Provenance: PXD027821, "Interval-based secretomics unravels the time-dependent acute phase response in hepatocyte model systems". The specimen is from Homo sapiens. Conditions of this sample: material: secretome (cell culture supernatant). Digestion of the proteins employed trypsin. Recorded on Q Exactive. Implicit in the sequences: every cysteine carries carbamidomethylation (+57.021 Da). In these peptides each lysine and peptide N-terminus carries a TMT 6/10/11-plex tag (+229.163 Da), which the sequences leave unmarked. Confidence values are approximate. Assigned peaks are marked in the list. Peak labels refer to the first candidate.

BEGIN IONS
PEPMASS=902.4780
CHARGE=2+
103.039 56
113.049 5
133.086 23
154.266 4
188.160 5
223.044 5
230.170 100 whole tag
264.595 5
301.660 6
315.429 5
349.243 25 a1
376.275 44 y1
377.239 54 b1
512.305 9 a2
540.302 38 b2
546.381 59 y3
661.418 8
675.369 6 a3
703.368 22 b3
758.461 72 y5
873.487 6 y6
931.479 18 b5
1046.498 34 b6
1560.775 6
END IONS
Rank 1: FYYIDDPDGLK - confident
Chemical formula: C80[13C]8H128N14[15N]2O24
Precursor mass error: -4.5 ppm
Backbone bonds with an ion: 7 of 10
Source protein: Complement C3 (C3, Q2UVX4)
Position in protein: 241-251
Taxon: Bos taurus
Measured neutral mass: 1802.941 Da